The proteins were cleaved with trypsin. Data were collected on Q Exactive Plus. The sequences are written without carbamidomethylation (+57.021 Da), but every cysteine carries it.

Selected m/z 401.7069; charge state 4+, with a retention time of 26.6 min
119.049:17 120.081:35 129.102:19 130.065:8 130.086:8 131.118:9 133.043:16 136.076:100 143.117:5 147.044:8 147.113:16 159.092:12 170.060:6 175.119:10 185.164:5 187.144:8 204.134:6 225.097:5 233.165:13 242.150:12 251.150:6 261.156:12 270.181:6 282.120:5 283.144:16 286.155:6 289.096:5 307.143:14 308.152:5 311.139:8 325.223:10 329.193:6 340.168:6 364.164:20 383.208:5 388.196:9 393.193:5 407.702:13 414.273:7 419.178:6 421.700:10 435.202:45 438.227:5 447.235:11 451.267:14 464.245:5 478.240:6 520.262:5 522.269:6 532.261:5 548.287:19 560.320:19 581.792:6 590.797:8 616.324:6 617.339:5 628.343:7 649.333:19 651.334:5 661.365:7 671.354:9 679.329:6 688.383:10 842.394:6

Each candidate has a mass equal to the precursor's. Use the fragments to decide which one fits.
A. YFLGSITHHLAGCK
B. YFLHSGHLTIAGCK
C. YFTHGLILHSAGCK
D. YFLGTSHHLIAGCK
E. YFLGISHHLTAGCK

B, i.e. YFLHSGHLTIAGCK. b and y ion matches: 8 for A, 12 for B, 6 for C, 9 for D and 8 for E.

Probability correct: 99%
Explained peaks: 136.08 Imm-Y, 435.20 y4, 120.08 Imm-F, 364.16 y3, 649.33 y6, 129.10 y1-H2O, 548.29 y5, 133.04 Imm-C(cam), 283.14 a2, 147.11 y1, 307.14 y2, 242.15 internal IAG, 421.70 b7^2, 311.14 b2, 590.80 y11^2, 130.09 y1-NH3, 842.39 b7, 522.27 y10^2, 581.79 y11-H2O^2, 251.15 internal LH, 478.24 b8^2, 419.18 internal HSGH, 282.12 internal HSG, 225.10 internal HS, 289.10 internal AGC